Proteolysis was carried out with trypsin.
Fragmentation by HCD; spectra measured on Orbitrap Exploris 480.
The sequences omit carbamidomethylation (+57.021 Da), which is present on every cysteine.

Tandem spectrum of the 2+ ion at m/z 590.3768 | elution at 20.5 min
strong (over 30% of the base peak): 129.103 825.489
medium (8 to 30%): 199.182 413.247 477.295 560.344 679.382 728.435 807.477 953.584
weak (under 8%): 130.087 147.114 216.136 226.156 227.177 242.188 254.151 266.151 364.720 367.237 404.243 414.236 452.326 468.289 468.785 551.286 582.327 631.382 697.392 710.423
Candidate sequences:
1) LIKPPAPTSKK (prob. 0.99)
Mods: none | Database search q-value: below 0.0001
Fragment annotation:
- 147.11: y1 +K
- 560.34: y5
- 631.38: y6 +A
- 728.44: y7 +P
- 364.72: y7^2+
- 825.49: y8 +P
- 413.25: y8^2+
- 953.58: y9 +K
- 477.30: y9^2+
- 227.18: b2 +LI
- 452.33: b4 +KP
- 129.10: y1-18
- 130.09: y1-17
- 710.42: y7-18
- 807.48: y8-18
- 404.24: y8-18^2+
- 468.29: y9-18^2+
- 468.79: y9-17^2+
- 199.18: a2
- 216.14: int(SK)
- 226.16: int(KP)
- 242.19: int(IK)
- 266.15: int(PPA)
- 414.24: int(PTSK)
- 551.29: int(PPAPTS)
- 582.33: int(PAPTSK)